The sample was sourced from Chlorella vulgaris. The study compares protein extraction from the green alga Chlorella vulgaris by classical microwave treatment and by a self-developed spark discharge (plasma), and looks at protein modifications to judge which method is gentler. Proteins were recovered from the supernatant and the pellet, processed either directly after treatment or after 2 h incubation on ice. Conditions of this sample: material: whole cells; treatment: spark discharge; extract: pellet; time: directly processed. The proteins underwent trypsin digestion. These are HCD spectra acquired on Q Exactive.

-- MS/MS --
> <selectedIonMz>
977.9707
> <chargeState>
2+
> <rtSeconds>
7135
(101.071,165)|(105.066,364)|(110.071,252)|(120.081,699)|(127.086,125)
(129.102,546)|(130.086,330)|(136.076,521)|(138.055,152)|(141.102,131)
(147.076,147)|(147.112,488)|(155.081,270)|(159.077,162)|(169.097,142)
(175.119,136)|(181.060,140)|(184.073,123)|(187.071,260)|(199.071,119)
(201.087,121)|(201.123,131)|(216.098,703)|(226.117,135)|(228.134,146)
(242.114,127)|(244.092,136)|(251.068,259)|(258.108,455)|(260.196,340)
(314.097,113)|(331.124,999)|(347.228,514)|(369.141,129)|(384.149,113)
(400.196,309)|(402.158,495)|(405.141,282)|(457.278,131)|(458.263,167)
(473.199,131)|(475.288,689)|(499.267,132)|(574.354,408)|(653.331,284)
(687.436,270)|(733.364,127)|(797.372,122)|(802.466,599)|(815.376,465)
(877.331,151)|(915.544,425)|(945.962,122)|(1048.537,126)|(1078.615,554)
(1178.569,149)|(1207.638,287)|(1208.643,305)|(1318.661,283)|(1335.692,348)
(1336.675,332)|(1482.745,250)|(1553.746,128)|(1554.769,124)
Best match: SQDAAM[Oxidation]QEYIDLVQSLK, probability 99%
Mods: oxidation on M6 | Monoisotopic mass: 1953.9354 Da | Error: -4.4 ppm | Precursor neutral mass: 1953.927 Da
Interpreted peaks:
| m/z | ion |
|---|---|
| 147.112 | y1 |
| 260.196 | y2 |
| 347.228 | y3 |
| 475.288 | y4 |
| 574.354 | y5 |
| 687.436 | y6 |
| 802.466 | y7 |
| 915.544 | y8 |
| 1078.615 | y9 |
| 1207.638 | y10 |
| 1335.692 | y11 |
| 1482.745 | y12 |
| 216.098 | b2 |
| 331.124 | b3 |
| 402.158 | b4 |
| 473.199 | b5 |
| 877.331 | b8 |
| 129.102 | y1-18 |
| 130.086 | y1-17 |
| 457.278 | y4-18 |
| 458.263 | y4-17 |
| 733.364 | y12-17^2 |
| 199.071 | b2-17 |
| 314.097 | b3-17 |
| 384.149 | b4-18 |
| 159.077 | internal DA-28 |
| 187.071 | internal DA |
| 201.123 | internal SL |
| 228.134 | internal VQ |
| 244.092 | internal QD |
| 258.108 | internal QE |
| 405.141 | internal M[Oxidation]QE |
| 101.071 | imm. Q |
| 136.076 | imm. Y |
| 1208.643 | y10 isotope |